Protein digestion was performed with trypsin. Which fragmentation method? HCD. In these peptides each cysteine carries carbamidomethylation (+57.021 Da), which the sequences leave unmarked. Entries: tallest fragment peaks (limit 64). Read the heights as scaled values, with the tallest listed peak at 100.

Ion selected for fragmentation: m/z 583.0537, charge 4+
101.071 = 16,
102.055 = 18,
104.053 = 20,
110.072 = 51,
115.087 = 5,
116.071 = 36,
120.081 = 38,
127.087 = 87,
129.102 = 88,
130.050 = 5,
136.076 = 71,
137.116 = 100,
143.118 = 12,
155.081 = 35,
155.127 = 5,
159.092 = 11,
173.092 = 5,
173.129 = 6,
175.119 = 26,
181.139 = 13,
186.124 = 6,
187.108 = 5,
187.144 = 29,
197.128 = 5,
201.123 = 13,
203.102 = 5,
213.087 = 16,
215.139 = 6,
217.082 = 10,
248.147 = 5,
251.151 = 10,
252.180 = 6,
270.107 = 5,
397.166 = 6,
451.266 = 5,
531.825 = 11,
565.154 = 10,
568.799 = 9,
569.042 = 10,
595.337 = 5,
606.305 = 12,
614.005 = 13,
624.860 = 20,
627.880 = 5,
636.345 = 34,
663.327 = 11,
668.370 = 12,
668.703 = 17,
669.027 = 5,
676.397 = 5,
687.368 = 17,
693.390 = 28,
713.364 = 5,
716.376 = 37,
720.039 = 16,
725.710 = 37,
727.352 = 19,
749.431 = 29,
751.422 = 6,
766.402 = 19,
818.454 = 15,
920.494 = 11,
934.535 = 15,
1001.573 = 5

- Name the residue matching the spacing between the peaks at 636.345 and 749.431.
  That is a gap of 113.086, so it matches leucine or isoleucine (L/I) (residue mass 113.084).

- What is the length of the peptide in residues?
  The peptide is 21 residues long.

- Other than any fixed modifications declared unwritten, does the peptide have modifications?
  Yes, the following: deamidation on N3.

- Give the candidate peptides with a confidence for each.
  * GPN[Deamidated]GYGFHLHGEKGKLGQYIR (very high, 98%)

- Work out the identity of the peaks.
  {"a2": 127.087, "imm. Y": 136.076, "imm. H": 110.072, "imm. F": 120.081, "y19+++": 725.710, "b2": 155.081, "y5": 636.345, "y6": 749.431, "y12++": 693.390, "y1": 175.119, "y11++": 624.860, "imm. E": 102.055, "y17+++ isotope": 668.703, "y18+++": 687.368, "imm. Q": 101.071, "int(PN[Deamidated])": 213.087, "y8": 934.535, "y14++": 818.454, "y16+++": 614.005, "y17+++": 668.370, "y9++": 531.825, "y16++": 920.494, "int(HL)": 251.151, "y20++++": 568.799, "int(KG)": 186.124, "y3": 451.266, "b3": 270.107}